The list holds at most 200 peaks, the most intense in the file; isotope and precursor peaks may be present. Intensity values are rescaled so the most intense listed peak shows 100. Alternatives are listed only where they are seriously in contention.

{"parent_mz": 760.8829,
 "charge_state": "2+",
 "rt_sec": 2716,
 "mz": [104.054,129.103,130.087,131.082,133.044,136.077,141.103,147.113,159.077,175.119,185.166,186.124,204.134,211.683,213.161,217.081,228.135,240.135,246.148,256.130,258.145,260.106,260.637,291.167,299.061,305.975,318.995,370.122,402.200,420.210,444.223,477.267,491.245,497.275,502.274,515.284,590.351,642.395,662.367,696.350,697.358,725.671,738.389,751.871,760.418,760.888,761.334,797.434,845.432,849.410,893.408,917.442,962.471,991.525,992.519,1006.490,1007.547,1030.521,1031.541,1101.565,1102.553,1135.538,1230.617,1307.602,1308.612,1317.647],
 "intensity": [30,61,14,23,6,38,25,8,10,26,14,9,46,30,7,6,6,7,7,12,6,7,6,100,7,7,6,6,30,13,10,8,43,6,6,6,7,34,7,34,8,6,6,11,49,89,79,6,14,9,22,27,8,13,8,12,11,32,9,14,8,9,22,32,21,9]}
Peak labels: 133.044 (imm. C(cam)), 186.124 (b2), 204.134 (y1), 217.081 (ES internal), 240.135 (GSL-18 internal), 256.130 (b3-17), 258.145 (GSL internal), 291.167 (y2), 402.200 (y3-18), 420.210 (y3), 491.245 (y4), 497.275 (b5-18), 515.284 (b5), 751.871 (p-18^2+), 760.888 (p^2+), 893.408 (y7), 917.442 (b8), 1006.490 (y8), 1030.521 (b9), 1101.565 (b10), 1135.538 (y9), 1230.617 (b11), 1317.647 (b12)
Best hit: KGSLELC(+57.02)EIAESK(+57.02) (0.70)

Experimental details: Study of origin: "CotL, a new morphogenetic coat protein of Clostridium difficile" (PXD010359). The sample analysed here came from Clostridioides difficile 630. Sample details: strain: 630; material: spores; extract: total spore proteins, urea 8 M. Protein cleavage by trypsin. Acquired on Q Exactive HF with HCD.